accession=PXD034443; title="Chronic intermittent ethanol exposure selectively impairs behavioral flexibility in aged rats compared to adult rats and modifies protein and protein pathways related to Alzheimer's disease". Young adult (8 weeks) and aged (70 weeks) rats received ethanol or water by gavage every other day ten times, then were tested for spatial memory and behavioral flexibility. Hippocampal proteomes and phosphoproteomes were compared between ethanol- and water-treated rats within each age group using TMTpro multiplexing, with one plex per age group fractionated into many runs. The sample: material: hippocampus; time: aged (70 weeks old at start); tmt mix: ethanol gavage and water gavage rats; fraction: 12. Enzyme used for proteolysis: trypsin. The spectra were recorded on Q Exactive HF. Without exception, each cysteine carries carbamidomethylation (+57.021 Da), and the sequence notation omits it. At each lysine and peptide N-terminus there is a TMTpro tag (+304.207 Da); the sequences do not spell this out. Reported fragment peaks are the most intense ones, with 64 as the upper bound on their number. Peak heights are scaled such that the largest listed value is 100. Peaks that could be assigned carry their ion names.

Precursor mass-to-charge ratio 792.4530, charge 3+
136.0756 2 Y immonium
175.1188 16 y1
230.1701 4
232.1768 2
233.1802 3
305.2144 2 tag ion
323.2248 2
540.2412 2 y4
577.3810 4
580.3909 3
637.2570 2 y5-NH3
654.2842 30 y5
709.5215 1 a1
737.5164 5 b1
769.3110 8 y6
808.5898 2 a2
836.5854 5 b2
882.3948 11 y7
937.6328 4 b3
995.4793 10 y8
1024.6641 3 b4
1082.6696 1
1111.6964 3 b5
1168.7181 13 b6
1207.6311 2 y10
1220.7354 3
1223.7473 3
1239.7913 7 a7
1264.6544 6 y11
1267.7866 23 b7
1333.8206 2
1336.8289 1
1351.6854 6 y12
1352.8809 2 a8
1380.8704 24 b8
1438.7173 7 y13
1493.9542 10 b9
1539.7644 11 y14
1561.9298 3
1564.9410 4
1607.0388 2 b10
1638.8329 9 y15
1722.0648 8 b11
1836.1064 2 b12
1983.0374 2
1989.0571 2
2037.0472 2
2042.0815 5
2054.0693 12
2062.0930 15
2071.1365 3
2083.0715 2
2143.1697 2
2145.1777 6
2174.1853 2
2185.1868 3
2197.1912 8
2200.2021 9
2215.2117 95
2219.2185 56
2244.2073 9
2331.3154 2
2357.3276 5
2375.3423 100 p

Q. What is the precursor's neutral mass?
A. Multiplying (m/z − 1.00728) by 3 gives a neutral mass of 2374.337 Da.

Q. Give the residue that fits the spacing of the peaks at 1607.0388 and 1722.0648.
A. Subtraction gives 115.0260, which matches the residue mass of aspartate (D) (115.0269).

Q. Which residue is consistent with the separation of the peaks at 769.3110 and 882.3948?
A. They sit 113.0838 apart, and that matches leucine or isoleucine (L/I) (residue mass 113.0841).

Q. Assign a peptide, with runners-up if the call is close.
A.
1) KVTSSGVLLLDNYSDR (secure)

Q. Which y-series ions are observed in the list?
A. y1, y4, y5, y6, y7, y8, y10, y11, y12, y13, y14 and y15.

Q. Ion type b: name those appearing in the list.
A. b1, b2, b3, b4, b5, b6, b7, b8, b9, b10, b11 and b12.